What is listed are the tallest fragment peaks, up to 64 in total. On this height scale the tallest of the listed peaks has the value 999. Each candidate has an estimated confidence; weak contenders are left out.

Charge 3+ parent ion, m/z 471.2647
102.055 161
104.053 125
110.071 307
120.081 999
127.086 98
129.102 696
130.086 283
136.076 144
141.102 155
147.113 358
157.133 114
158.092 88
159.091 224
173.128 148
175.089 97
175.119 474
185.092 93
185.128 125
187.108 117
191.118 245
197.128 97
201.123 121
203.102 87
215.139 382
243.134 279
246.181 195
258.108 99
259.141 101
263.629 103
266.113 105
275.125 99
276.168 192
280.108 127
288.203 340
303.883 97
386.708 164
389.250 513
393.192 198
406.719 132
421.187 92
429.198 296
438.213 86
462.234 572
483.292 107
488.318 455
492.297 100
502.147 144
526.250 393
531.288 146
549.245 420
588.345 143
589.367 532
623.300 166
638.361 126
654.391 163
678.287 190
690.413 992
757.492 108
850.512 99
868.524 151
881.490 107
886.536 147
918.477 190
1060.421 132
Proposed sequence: LEEGPPVTTVLTR (secure)
Modified residues: none | Theoretical neutral mass: 1410.7718 Da | Precursor error: +0.3 ppm | Explained intensity: 38% | Bonds covered: 10 of 12 | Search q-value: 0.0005 | Order not fixed by the main ion series: L1-E2, E3-G4
Peaks accounted for: imm(E) = 102.06 | y1-NH3 = 158.09 | y1 = 175.12 | a2 = 215.14 | b2 = 243.13 | y2-NH3 = 259.14 | y2 = 276.17 | y3 = 389.25 | b4 = 429.20 | y9-H2O²⁺ = 483.29 | y4 = 488.32 | y9²⁺ = 492.30 | b5 = 526.25 | y5 = 589.37 | b6 = 623.30 | y6 = 690.41 | y8-H2O = 868.52 | y8 = 886.54

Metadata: Derived from Homo sapiens. Sample conditions: material: right atrium biopsy; clinical group: mitral valve regurgitation; fraction: 7. Proteolysis was carried out with trypsin. The mass spectrometer used was Q Exactive, with HCD as the fragmentation method.